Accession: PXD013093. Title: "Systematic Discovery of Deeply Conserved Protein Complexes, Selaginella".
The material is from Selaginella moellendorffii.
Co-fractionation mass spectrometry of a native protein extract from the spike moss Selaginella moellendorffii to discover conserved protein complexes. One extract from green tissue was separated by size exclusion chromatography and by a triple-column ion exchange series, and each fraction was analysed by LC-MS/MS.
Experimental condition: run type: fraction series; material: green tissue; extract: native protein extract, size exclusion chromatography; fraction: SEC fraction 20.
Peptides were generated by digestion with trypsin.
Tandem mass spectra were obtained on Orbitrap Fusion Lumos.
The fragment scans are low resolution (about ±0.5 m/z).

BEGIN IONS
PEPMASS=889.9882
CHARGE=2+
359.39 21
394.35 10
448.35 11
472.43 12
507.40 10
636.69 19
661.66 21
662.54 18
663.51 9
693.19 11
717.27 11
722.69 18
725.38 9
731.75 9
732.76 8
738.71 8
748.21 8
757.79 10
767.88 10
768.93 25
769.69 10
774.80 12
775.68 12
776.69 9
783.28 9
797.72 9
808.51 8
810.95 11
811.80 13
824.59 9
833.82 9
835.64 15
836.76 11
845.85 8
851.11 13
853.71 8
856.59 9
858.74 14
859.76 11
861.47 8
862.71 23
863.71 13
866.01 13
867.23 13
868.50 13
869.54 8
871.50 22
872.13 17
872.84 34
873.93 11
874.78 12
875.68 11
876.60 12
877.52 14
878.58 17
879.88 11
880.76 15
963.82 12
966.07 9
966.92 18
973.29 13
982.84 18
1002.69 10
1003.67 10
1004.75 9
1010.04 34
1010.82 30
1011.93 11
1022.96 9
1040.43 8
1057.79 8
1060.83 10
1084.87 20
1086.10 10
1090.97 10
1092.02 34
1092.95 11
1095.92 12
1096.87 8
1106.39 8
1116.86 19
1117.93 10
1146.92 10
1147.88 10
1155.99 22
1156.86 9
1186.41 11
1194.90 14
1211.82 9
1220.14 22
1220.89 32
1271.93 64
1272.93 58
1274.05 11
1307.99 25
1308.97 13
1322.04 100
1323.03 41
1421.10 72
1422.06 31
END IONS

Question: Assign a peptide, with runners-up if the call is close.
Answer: LESQPELFIHIIPDK
Match confidence: near certain

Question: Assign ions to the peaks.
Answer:
359.39 y3+
472.43 y4+
661.66 y11++
722.69 y6+
797.72 b7+
833.82 y14++
835.64 y7+
982.84 y8+
1057.79 b9+
1095.92 y9+
1096.87 y9+ isotope
1194.90 b10+
1307.99 b11+
1308.97 b11+ isotope
1322.04 y11+
1323.03 y11+ isotope
1421.10 b12+
1422.06 b12+ isotope

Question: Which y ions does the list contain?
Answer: y3, y4, y6, y7, y8, y9, y11 and y14.